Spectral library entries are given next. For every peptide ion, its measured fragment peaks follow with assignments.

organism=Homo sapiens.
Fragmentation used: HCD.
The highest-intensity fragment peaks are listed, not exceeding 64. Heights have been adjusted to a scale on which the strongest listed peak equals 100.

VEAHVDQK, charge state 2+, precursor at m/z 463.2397
110.071	16	immonium H
129.066	4	?
129.102	38	y1-H2O
130.086	12	y1-NH3
136.076	7	?
147.113	19	y1
181.108	7	int(AH-CO)
183.113	5	?
192.077	5	?
201.123	69	a2
209.103	26	int(AH)
209.138	4	int(HV-CO)
229.118	62	b2
237.134	8	int(HV)
239.150	15	?
240.134	14	?
257.161	57	y2-H2O
258.144	89	y2-NH3
275.171	54	y2
300.155	7	b3
308.172	13	int(AHV)
313.666	18	y5^2+
320.135	6	int(EAH-H2O)
334.151	8	?
338.145	10	int(EAH)
349.185	41	y6^2+
352.161	29	int(HVD)
359.028	23	?
361.025	7	?
366.140	4	?
390.198	27	y3
404.188	7	?
404.701	21	y7-H2O^2+
409.219	23	a4
413.706	21	y7^2+
419.203	4	b4-H2O
423.198	50	int(AHVD)
429.088	7	?
430.088	8	?
437.214	39	b4
445.229	5	?
454.233	5	prec-H2O^2+
489.266	40	y4
508.287	9	a5
534.231	13	?
536.283	20	b5
551.256	11	?
552.242	22	?
569.267	5	?
626.324	44	y5
639.804	4	?
640.304	7	?
651.309	100	b6
662.322	4	?
668.337	5	?
679.353	6	y6-H2O
680.314	8	?
697.362	93	y6
779.367	11	b7
780.357	6	?
791.368	4	?
797.378	5	?
808.393	9	y7-H2O
826.404	37	y7
Certainty: confident